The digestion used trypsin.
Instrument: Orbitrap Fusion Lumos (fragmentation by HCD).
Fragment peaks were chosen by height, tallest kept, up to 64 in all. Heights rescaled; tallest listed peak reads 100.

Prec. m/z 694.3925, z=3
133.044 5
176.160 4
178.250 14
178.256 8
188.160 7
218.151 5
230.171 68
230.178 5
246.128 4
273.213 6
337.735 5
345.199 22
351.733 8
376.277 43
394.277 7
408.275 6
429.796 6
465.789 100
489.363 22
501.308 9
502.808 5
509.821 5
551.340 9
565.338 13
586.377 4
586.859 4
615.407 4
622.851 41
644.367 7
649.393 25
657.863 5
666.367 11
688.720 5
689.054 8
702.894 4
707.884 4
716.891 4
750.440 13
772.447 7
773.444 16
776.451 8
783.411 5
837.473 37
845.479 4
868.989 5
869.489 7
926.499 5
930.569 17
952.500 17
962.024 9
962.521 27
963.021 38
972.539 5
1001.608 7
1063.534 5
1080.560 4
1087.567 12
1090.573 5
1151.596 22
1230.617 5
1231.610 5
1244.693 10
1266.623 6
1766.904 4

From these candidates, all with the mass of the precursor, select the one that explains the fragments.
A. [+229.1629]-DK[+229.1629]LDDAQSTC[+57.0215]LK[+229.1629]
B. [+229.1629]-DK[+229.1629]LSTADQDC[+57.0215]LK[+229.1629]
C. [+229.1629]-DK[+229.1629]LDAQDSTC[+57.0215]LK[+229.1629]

The peptide is [+229.1629]-DK[+229.1629]LDAQDSTC[+57.0215]LK[+229.1629] (C). Matching the b and y ions to the spectrum gives 17 for A, 9 for B and 22 for C.

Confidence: near certain
Fragment annotation: 465.789 is b4++ | 230.171 is cleaved tag | 376.277 is y1 | 622.851 is b7++ | 837.473 is y5 | 649.393 is y3 | 489.363 is y2 | 1151.596 is y8 | 345.199 is b1 | 930.569 is b4 | 952.500 is y6 | 750.440 is y4 | 565.338 is b6++ | 666.367 is b8++ | 1244.693 is b7 | 501.308 is b5++ | 351.733 is b2++ | 689.054 is precursor-NH3+++ isotope | 869.489 is y11++ isotope | 1001.608 is b5 | 408.275 is b3++ | 1266.623 is y9 | 133.044 is immonium C(cam) | 688.720 is precursor-NH3+++ | 868.989 is y11++ | 1063.534 is y7-NH3 | 586.377 is int(K[+229.1629]LD) | 707.884 is b9-H2O++ | 1080.560 is y7 | 716.891 is b9++